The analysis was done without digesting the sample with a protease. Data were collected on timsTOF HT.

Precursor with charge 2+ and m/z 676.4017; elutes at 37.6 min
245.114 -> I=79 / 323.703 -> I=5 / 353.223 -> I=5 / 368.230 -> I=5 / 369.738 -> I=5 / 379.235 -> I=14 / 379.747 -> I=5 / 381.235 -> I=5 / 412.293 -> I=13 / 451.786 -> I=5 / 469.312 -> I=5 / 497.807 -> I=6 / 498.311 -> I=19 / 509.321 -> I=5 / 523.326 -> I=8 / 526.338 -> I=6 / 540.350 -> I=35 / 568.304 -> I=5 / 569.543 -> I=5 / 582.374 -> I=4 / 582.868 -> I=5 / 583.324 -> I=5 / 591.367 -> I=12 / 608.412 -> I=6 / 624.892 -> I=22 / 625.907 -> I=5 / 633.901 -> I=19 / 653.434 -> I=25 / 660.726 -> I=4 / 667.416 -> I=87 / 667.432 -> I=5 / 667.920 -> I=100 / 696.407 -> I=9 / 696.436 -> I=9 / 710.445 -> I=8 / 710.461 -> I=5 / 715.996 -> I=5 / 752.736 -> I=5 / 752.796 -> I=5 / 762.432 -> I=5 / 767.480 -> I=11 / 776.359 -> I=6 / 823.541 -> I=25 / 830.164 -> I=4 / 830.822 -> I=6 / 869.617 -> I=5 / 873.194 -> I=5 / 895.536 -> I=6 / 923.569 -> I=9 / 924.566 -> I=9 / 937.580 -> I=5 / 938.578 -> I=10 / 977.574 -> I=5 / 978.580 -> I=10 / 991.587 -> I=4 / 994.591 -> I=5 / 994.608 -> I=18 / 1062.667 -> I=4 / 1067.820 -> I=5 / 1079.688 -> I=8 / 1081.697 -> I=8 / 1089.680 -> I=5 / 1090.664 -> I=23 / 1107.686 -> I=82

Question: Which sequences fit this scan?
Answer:
1. ALKVQLGLNGLPE	firm, 99%

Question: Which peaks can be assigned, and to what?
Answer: 245.114 [y2], 412.293 [b4], 469.312 [internal LKVQ], 497.807 [b10++], 523.326 [b5-NH3], 540.350 [b5], 653.434 [b6], 710.461 [b7], 823.541 [b8], 937.580 [b9], 977.574 [b10-NH3], 994.608 [b10], 1089.680 [b11-H2O], 1090.664 [b11-NH3], 1107.686 [b11]